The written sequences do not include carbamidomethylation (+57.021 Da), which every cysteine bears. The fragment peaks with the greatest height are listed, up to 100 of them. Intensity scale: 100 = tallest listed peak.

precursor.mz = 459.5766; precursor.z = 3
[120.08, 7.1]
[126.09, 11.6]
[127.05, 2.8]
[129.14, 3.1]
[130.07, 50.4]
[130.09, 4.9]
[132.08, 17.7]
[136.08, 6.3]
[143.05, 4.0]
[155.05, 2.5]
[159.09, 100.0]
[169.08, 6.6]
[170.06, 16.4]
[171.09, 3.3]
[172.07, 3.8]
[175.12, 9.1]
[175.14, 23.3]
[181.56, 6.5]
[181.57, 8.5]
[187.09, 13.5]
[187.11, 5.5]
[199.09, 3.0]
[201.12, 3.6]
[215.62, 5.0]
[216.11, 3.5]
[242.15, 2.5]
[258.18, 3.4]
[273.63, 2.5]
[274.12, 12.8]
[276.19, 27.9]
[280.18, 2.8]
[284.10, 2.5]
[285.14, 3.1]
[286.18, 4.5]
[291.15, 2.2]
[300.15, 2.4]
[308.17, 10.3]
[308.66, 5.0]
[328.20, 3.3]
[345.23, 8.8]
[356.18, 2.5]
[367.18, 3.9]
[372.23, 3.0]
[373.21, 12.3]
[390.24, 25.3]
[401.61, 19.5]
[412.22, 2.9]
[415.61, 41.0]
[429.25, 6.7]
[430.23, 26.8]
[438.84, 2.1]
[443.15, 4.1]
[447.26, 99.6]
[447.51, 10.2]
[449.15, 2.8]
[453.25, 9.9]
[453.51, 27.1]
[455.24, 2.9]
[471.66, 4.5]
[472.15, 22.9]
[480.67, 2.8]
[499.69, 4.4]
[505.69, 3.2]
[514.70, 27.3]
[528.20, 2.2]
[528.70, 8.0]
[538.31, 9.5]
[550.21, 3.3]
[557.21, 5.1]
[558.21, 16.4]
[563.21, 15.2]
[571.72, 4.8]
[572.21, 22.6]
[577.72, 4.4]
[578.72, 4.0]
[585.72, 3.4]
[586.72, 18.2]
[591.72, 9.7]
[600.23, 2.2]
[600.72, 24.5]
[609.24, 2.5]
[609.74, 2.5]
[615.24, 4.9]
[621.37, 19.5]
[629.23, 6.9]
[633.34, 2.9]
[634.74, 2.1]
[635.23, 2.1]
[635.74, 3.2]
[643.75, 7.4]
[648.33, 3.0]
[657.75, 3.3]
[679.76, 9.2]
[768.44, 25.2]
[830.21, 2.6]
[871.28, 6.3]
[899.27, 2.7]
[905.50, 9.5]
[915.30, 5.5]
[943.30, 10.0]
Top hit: DWK[Acetyl]HFYIK[Acetyl]R
P(correct): 75%
Fragment matches:
- y1, 175.12
- y2, 345.23
- y4, 621.37
- y5, 768.44
- y6, 905.50
- y6^2, 453.25
- y7^2, 538.31
- y2-17, 328.20
- b2-18, 284.10
- a2, 274.12
- internal K[Acetyl]HF, 455.24
- F immonium, 120.08
- K(ac)-17 immonium, 126.09
- Y immonium, 136.08
- W immonium, 159.09

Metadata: Taxonomy: Saccharomyces cerevisiae. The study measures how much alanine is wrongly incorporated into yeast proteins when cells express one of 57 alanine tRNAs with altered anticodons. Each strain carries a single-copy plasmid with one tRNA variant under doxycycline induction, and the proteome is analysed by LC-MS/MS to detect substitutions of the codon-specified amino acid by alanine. The sample: material: cells; medium: medium lacking leucine and uracil. Protein cleavage by trypsin. These are HCD spectra acquired on Orbitrap Eclipse.